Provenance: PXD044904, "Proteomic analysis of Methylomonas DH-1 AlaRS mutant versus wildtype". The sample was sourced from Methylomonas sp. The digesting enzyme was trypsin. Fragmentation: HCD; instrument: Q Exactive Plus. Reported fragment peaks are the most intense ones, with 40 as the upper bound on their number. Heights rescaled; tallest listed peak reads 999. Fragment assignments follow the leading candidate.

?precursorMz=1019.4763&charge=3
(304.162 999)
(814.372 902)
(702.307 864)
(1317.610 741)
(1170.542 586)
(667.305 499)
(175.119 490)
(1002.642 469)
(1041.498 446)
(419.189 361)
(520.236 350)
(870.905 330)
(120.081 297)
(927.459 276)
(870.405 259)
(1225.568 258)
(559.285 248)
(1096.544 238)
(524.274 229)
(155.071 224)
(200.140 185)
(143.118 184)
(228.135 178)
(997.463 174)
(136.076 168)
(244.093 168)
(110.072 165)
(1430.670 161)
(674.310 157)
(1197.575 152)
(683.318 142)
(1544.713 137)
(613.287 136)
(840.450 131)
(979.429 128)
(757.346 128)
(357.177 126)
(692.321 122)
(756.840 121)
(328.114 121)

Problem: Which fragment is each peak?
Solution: {"175.119": "y(1) +R", "304.162": "y(2) +E", "520.236": "y(4) +TD", "667.305": "y(5) +F", "814.372": "y(6) +F", "927.459": "y(7) +L", "1041.498": "y(8) +N", "1170.542": "y(9) +E", "1317.610": "y(10) +F", "419.189": "b(3) +MMR", "702.307": "b(6) +PGE", "997.463": "b(9) +PPT", "1225.568": "b(11) +VE", "613.287": "b(11)^2+", "692.321": "b(13)^2+ +SA", "756.840": "b(14)^2+ +E", "870.405": "b(16)^2+ +NL", "683.318": "b(13)-H2O^2+", "674.310": "a(6)", "1197.575": "a(11)", "200.140": "internal NL-CO", "228.135": "internal NL", "244.093": "internal EN", "357.177": "internal ENL", "524.274": "internal PPTVE", "120.081": "imm. F", "757.346": "b(14)^2+ isotope", "870.905": "b(16)^2+ isotope"}

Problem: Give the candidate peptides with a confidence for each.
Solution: MMRPGEPPTVESAENLFENLFFTDER
Est. probability: 0.99

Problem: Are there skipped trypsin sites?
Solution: Missed sites: 0.

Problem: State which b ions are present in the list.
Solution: b3, b6, b9, b11, b13, b14 and b16.

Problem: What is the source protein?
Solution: DNA-directed RNA polymerase subunit beta (rpoB, A0A177LSK4, Methylomonas methanica), residues 375 to 400; it is shared, with other genes numbering 1.

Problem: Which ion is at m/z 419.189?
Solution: m/z 419.189: b(3), the first 3 residues (MMR), charge 1+.